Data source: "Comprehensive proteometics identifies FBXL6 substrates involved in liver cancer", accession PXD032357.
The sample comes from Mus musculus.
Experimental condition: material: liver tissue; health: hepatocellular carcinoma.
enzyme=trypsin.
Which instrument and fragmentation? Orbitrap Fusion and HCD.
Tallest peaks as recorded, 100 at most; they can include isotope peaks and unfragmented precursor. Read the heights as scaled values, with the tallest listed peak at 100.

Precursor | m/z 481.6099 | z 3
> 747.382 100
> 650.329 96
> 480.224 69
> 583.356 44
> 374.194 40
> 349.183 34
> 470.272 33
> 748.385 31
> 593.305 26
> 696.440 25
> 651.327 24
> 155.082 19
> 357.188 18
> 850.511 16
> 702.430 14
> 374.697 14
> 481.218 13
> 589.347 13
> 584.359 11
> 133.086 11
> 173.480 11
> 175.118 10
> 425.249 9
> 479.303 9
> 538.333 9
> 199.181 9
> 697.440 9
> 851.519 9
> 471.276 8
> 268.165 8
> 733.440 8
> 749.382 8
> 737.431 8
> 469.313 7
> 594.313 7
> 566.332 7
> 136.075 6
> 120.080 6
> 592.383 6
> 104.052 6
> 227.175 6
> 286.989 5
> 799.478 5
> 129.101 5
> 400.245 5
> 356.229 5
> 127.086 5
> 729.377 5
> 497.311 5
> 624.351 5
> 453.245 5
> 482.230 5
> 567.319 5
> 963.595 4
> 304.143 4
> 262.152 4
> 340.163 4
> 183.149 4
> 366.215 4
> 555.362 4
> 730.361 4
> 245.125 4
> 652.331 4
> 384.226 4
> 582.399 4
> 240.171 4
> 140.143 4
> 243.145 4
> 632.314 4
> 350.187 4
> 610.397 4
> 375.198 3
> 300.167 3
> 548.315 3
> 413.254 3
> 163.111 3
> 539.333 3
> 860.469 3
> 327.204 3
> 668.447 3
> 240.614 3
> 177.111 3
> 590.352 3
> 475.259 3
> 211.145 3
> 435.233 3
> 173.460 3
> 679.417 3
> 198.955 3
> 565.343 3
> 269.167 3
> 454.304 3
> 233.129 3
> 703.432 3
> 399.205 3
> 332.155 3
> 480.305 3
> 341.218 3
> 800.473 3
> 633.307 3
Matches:
- NK[GG]LILPGLMSSR [very strong, 99%]
Chemical formula: C62H111N19O18S; Share of listed intensity explained: 70%; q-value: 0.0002; From protein: Methanethiol oxidase (Selenbp2, A0A0R4J135); Position in protein: 92-103; Species: Mus musculus; Precursor neutral mass: 1441.808 Da; Residues the ladder does not order: N1-K2
Fragment annotation: [(104.052, "imm(M)"), (127.086, "int PG-CO"), (155.082, "int PG"), (175.118, "y1"), (183.149, "int LP-CO"), (199.181, "int LI-CO"), (211.145, "int LP"), (227.175, "int LI"), (240.614, "y4++"), (245.125, "y2-NH3"), (262.152, "y2"), (268.165, "int LPG"), (269.167, "int LPG 13C"), (332.155, "y3-NH3"), (340.163, "b2-NH3"), (349.183, "y3"), (350.187, "y3 13C"), (356.229, "int K[GG]L"), (357.188, "b2"), (374.194, "y7++"), (374.697, "y7++ 13C"), (375.198, "y7++ 13C2"), (399.205, "int PGLM"), (453.245, "b3-NH3"), (469.313, "int K[GG]LI"), (470.272, "b3"), (471.276, "b3 13C"), (555.362, "a4"), (565.343, "b4-H2O"), (566.332, "b4-NH3"), (582.399, "int K[GG]LIL"), (583.356, "b4"), (584.359, "b4 13C"), (593.305, "y5"), (594.313, "y5 13C"), (632.314, "y6-H2O"), (633.307, "y6-NH3"), (650.329, "y6"), (651.327, "y6 13C"), (652.331, "y6 13C2"), (668.447, "a5"), (679.417, "b5-NH3"), (696.440, "b5"), (697.440, "b5 13C"), (729.377, "y7-H2O"), (730.361, "y7-NH3"), (747.382, "y7"), (748.385, "y7 13C"), (749.382, "y7 13C2"), (850.511, "b7"), (851.519, "b7 13C"), (860.469, "y8"), (963.595, "b8")]